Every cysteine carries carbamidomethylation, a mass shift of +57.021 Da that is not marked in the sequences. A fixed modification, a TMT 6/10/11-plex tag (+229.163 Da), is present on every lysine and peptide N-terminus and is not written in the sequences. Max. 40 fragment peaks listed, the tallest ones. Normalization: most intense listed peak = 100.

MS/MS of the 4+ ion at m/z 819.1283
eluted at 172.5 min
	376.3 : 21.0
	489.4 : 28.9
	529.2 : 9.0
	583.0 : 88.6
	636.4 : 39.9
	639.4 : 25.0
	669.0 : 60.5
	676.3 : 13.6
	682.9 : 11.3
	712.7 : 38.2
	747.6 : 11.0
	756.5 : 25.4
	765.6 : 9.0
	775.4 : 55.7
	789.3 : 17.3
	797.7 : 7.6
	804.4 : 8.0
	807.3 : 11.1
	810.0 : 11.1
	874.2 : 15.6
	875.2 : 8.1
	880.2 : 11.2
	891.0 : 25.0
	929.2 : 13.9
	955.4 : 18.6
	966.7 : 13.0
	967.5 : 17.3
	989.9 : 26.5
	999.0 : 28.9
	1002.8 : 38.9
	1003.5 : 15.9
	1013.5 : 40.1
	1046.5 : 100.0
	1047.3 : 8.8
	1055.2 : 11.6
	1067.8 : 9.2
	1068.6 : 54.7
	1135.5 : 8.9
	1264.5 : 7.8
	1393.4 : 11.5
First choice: MEEEEEEEEEEEESLPGCTLFIK
Est. probability: 99%
Calculated monoisotopic mass: 3272.4882 Da | Organism: Homo sapiens | Observed mass: 3272.484 Da | Stretches of unproven order: M1-E7, G17-L20
Matched peaks:
- y(1), 376.3
- y(2), 489.4
- y(8)^2, 583.0
- y(3), 636.4
- y(9)^2, 639.4
- y(10)^2, 682.9
- y(11)^2, 747.6
- b(12)^2, 891.0
- b(13)^2, 955.4
- b(14)-H2O^2, 989.9
- b(14)^2, 999.0
- b(15)-H2O^2, 1046.5
- b(15)^2, 1055.2
- y(7), 1067.8
- b(7), 1135.5
- b(8), 1264.5
- b(21)^2 or b(9), 1393.4

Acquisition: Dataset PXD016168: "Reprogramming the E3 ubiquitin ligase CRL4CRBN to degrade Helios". The sample analysed here came from Homo sapiens. Experimental condition: run type: fraction series; strain: Jurkat; material: cells; health: T-cell acute lymphoblastic leukemia cell line; time: 4 hours; tmt channels: vehicle (DMSO) x3, ALV1 1 µM, ALV2 1 µM; fraction: 6. Enzymatic digestion was performed using trypsin. Tandem mass spectra were obtained on Orbitrap Fusion Lumos by means of CID fragmentation. MS2 resolution: low (0.5 m/z tolerance).